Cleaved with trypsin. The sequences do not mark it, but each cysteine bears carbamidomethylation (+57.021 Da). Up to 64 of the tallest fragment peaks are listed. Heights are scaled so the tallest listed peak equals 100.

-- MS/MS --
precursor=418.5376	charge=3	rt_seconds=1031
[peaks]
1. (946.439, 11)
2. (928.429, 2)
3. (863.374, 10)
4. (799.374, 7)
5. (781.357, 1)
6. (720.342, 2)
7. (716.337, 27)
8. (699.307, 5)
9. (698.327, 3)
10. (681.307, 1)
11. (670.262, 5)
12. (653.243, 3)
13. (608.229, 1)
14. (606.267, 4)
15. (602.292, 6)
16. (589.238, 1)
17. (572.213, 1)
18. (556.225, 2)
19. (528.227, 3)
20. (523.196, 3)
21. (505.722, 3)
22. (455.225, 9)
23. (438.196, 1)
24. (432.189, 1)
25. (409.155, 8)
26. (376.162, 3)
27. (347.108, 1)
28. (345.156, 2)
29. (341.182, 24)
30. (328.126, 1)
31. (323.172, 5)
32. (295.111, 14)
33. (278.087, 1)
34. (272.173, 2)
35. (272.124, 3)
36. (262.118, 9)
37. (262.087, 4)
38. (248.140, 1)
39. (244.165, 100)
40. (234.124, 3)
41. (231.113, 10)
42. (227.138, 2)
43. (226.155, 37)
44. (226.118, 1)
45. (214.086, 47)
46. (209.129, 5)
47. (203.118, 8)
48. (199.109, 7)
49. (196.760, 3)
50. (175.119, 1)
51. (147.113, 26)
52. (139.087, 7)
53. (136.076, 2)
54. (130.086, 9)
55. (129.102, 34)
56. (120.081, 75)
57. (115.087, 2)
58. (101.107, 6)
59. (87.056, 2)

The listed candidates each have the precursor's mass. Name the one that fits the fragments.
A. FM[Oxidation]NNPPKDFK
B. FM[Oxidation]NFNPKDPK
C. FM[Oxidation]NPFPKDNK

B: FM[Oxidation]NFNPKDPK. Matching the b and y ions to the spectrum gives 4 for A, 7 for B and 3 for C.

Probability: 0.99
Fragment ions: 147.113: y1, 244.165: y2, 295.111: b2, 409.155: b3, 556.225: b4, 670.262: b5, 505.722: b8^2+, 129.102: y1-H2O, 130.086: y1-NH3, 226.155: y2-H2O, 227.138: y2-NH3, 341.182: y3-H2O, 231.113: b2-CH4SO, 345.156: b3-CH4SO, 606.267: b5-CH4SO, 653.243: b5-NH3, 946.439: b8-CH4SO, 528.227: a4, 234.124: int. NF-CO, 262.087: int. M[Oxidation]N, 262.118: int. NF, 376.162: int. NFN, 455.225: int. NPKD, 523.196: int. M[Oxidation]NFN, 87.056: imm N, 101.107: imm K, 120.081: imm F